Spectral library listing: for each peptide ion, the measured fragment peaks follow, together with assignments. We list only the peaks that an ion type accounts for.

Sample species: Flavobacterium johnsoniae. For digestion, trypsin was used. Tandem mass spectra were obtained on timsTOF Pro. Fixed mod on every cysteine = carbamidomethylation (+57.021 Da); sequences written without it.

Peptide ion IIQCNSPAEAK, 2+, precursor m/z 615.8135
199.1801/298 a2
218.1506/285 y2
289.0997/269 int QC
329.1762/245 y3-H2O
355.2363/318 b3
515.2791/775 y5
584.3051/220 y6-H2O
602.3250/122 y6
716.3535/151 b6
858.3708/204 y8-H2O
876.3861/318 y8
987.4276/921 y9-NH3
1004.4607/999 y9
Probability: 99%

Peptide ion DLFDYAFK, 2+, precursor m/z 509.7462
201.1224/14 a2
263.1028/17 int FD
277.1502/21 y2-NH3
294.1782/107 y2
350.1359/22 int DYA
365.2144/77 y3
382.1776/19 int YAF
395.6961/11 y6 2+
426.1665/161 int FDY
497.2051/71 int FDYA
528.2823/311 y4
643.3060/367 y5
790.3750/999 y6
Probability: 99%

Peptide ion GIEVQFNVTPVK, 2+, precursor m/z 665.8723
282.1497/50 b3-H2O
300.1559/376 b3
343.2298/566 y3
371.2273/92 a4
399.2236/183 b4
444.2799/503 y4
458.2583/29 y8-NH3 2+
462.2317/31 int FNVT
466.7640/205 y8 2+
489.2473/47 int VQFN
509.2770/63 b5-H2O
516.2905/174 y9 2+
527.2831/92 b5
543.3502/192 y5
580.8240/51 y10 2+
656.8597/163 precursor-H2O 2+
657.3954/424 y6
804.4610/999 y7
869.4583/36 b8-H2O
870.4424/32 b8-NH3
887.4592/38 b8
914.5110/28 y8-H2O
915.4894/174 y8-NH3
932.5195/819 y8
971.4906/28 b9-NH3
988.5145/58 b9
1014.5645/31 y9-NH3
1031.5842/617 y9
1142.6246/43 y10-H2O
1143.6066/45 y10-NH3
1160.6305/526 y10
Probability: 99%